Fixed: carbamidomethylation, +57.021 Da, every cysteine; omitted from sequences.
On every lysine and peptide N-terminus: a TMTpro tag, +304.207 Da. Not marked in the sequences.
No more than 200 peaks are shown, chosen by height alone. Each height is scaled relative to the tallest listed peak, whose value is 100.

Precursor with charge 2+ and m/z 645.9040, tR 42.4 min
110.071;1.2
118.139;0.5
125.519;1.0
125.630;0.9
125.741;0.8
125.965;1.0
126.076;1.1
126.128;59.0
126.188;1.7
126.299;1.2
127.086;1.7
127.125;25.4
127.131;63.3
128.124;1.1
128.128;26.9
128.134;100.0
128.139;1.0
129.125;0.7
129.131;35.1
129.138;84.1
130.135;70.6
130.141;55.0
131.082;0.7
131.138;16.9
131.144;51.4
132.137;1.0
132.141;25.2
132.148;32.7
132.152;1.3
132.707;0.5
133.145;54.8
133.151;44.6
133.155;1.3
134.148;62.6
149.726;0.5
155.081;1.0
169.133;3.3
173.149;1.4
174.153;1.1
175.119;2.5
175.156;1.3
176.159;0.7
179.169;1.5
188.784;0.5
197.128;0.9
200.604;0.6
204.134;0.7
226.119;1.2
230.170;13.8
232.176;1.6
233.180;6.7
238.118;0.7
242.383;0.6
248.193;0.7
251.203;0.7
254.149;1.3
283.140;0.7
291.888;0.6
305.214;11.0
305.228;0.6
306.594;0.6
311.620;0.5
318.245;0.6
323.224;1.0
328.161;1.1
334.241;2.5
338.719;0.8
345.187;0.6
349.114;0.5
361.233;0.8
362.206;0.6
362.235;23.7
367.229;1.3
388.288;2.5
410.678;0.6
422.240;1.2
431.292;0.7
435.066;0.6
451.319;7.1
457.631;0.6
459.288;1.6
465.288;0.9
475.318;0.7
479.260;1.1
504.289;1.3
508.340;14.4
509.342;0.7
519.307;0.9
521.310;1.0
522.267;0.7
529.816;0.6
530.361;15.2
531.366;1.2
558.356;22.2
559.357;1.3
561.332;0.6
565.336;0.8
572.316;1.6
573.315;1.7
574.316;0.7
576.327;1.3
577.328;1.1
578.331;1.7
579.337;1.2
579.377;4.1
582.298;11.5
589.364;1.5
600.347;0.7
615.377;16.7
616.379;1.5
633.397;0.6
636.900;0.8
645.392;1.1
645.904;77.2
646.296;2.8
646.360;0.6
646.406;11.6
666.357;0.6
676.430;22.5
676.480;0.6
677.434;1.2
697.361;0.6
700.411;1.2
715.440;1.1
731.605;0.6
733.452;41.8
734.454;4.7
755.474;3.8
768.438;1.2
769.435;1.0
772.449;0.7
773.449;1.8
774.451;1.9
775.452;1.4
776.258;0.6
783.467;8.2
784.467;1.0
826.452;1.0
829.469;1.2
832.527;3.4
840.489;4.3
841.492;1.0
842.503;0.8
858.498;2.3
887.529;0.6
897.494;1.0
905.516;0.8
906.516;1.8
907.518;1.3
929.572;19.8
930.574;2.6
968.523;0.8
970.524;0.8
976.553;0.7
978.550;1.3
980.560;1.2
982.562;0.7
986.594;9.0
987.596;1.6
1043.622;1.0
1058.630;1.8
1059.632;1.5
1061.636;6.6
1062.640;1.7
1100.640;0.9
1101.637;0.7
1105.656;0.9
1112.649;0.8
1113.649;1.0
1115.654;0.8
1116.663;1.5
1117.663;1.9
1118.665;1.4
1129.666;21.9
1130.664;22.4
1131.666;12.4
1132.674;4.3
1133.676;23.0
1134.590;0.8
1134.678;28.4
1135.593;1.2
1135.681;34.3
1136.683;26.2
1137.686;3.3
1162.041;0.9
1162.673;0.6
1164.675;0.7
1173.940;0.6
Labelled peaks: 451.32 y1 +K, 508.34 y2 +G, 579.38 y3 +A, 676.43 y4 +P, 338.72 y4 2+, 733.45 y5 +G, 367.23 y5 2+, 832.53 y6 +V, 929.57 y7 +P, 465.29 y7 2+, 362.24 b1 +G, 459.29 b2 +P, 558.36 b3 +V, 615.38 b4 +G, 783.47 b6 +PA, 840.49 b7 +G, 334.24 a1, 431.29 a2, 530.36 a3, 755.47 a6, 636.90 prec-H2O 2+, 645.90 prec 2+, 127.09 int. GP-CO, 155.08 int. GP, 169.13 int. PV-CO, 197.13 int. PV, 226.12 int. GPA, 254.15 int. PVG, 283.14 int. GPAG, 422.24 int. PVGPA, 479.26 int. PVGPAG, 305.21 cleaved tag, 126.13 tag reporter, 127.13 tag reporter, 127.13 tag reporter, 128.12 tag reporter, 128.13 tag reporter, 128.13 tag reporter, 128.14 tag reporter, 129.13 tag reporter, 129.13 tag reporter, 129.14 tag reporter, 130.14 tag reporter, 130.14 tag reporter, 131.14 tag reporter, 131.14 tag reporter, 132.14 tag reporter, 132.14 tag reporter, 132.15 tag reporter, 132.15 tag reporter, 133.15 tag reporter, 133.15 tag reporter, 133.16 tag reporter, 134.15 tag reporter, 509.34 y2 13C, 531.37 a3 13C, 559.36 b3 13C, 616.38 b4 13C, 646.41 prec 2+ 13C, 677.43 y4 13C, 734.45 y5 13C, 784.47 b6 13C, 841.49 b7 13C, 842.50 b7 13C2, 930.57 y7 13C
Suggested sequence: GPVGPAGK
Confidence: confident, 99%
Alternatives: none
Theoretical neutral mass: 1289.7953 Da
Share of listed intensity explained: 77%

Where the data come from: The sample was obtained from Homo sapiens. Digestion enzyme: trypsin. Instrument: Orbitrap Exploris 480 (fragmentation by HCD).